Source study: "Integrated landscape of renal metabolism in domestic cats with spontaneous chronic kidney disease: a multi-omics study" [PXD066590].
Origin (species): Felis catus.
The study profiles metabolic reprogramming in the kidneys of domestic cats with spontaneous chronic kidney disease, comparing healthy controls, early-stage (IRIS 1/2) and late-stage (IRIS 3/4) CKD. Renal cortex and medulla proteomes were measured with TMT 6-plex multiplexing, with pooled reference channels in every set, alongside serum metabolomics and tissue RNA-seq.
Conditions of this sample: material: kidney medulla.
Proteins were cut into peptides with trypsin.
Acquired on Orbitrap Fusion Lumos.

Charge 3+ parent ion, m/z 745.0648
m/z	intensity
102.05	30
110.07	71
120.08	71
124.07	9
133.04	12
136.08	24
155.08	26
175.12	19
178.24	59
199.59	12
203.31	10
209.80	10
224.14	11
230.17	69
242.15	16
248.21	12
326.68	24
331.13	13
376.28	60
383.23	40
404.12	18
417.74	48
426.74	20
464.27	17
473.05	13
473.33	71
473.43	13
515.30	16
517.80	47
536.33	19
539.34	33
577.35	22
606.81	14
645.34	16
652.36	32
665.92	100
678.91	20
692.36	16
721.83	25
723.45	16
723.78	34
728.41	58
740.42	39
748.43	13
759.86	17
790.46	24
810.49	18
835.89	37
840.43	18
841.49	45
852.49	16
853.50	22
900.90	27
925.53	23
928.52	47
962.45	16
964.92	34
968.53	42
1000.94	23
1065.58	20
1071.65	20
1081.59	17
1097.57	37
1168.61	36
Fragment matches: 102.05 (imm. E), 110.07 (imm. H), 136.08 (imm. Y), 175.12 (y1), 230.17 (whole tag), 242.15 (internal IGA), 464.27 (b2), 577.35 (b3), 728.41 (y8), 740.42 (b4), 841.49 (y9), 853.50 (b5), 928.52 (y10), 968.53 (b6), 1065.58 (y11), 1097.57 (b7), 1168.61 (b8)
Rank 1: [TMT6plex]-AYLYLDEAHSIGALGPTGR (prob. 99%)
Formula: C98[13C]4H158N25[15N]O30
Calculated mass: 2232.1742 Da
Mass error: -0.7 ppm
Matched intensity: 33%
Bonds covered: 11 of 18
Taxon: Felis catus